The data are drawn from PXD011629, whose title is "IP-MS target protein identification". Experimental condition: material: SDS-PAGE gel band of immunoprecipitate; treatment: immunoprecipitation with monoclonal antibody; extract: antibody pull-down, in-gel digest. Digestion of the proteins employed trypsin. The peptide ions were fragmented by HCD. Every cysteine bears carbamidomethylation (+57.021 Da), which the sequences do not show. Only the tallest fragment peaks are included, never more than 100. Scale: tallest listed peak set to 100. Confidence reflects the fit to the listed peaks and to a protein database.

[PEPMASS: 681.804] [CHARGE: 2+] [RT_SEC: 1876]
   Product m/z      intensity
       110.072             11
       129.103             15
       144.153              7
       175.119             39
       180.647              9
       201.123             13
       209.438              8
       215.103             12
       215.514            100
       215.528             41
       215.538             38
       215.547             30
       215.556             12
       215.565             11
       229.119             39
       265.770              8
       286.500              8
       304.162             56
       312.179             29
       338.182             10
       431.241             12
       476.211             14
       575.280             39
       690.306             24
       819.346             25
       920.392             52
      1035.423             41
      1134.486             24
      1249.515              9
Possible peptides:
#1 IDVDTEDVGDER [almost certain, 99%]
Calculated monoisotopic mass: 1361.5947 Da; Intensity explained: 53%; Backbone bonds with an ion: 10 of 11
Interpreted peaks:
- 175.12: y1
- 201.12: a2
- 215.10: int(DV)
- 229.12: b2
- 304.16: y2
- 476.21: y4
- 575.28: y5
- 690.31: y6
- 819.35: y7
- 920.39: y8
- 1035.42: y9
- 1134.49: y10
- 1249.52: y11